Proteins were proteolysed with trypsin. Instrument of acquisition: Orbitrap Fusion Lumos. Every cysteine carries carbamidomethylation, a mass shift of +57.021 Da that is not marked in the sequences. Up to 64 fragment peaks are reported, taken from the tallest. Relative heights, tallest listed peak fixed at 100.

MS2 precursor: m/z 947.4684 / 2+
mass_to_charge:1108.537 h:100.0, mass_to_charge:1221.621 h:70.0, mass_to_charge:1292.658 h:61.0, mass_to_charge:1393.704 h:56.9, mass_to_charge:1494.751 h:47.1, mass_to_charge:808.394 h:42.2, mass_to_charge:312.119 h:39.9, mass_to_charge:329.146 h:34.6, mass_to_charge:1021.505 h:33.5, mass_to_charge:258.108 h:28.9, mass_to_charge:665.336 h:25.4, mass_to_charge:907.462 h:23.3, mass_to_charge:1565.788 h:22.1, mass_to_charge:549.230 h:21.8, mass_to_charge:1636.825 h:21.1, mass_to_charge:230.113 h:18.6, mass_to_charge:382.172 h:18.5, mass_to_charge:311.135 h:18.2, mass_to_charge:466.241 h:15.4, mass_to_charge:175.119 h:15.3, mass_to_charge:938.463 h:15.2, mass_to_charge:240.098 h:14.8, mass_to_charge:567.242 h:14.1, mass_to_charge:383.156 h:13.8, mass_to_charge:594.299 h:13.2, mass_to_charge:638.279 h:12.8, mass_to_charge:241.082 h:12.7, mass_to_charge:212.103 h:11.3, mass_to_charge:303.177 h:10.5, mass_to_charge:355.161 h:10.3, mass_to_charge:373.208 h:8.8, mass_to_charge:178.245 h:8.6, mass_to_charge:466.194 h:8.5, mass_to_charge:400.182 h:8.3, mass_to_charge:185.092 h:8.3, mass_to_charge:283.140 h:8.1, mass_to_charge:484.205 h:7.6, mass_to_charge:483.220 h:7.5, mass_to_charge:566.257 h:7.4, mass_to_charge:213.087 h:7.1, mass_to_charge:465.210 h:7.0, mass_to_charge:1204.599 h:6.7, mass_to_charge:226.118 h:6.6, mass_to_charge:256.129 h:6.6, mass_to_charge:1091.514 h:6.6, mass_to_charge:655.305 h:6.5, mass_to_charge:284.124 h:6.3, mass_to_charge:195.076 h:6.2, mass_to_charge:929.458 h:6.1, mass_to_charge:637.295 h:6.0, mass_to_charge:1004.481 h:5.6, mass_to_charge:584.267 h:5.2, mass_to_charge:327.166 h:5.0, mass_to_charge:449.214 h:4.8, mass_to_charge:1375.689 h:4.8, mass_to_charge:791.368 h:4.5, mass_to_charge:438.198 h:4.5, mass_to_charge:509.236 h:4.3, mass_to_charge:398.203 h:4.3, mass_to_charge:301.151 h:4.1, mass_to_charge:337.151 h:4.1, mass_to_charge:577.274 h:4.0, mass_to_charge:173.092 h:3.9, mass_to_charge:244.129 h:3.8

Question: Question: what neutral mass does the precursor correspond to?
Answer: In daltons, 1892.922, from (m/z − 1.00728) × 2.

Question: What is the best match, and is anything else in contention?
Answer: QEAATTALSNVE(me)AQYQR
Conf.: 0.90

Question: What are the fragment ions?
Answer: y(1)+ at 175.12, y(2)+ at 303.18, y(3)+ at 466.24, y(4)+ at 594.30, y(5)+ at 665.34, y(6)+ at 808.39, y(7)+ at 907.46, y(8)+ at 1021.51, y(9)+ at 1108.54, y(10)+ at 1221.62, y(11)+ at 1292.66, y(12)+ at 1393.70, y(13)+ at 1494.75, y(14)+ at 1565.79, y(15)+ at 1636.83, b(2)+ at 258.11, b(3)+ at 329.15, b(4)+ at 400.18, y(3)-NH3+ at 449.21, y(4)-NH3+ at 577.27, y(6)-NH3+ at 791.37, y(8)-NH3+ at 1004.48, y(9)-NH3+ at 1091.51, y(10)-NH3+ at 1204.60, y(12)-H2O+ at 1375.69, b(2)-H2O+ at 240.10, b(2)-NH3+ at 241.08, b(3)-H2O+ at 311.14, b(3)-NH3+ at 312.12, b(4)-H2O+ at 382.17, b(4)-NH3+ at 383.16, b(5)-H2O+ at 483.22, b(5)-NH3+ at 484.21, b(6)-H2O+ at 584.27, b(7)-H2O+ at 655.31, a(2)+ at 230.11, a(3)+ at 301.15, prec-H2O++ at 938.46, int(AT) at 173.09, int(AAT-H2O) at 226.12, int(AAT) at 244.13, int(TALS) at 373.21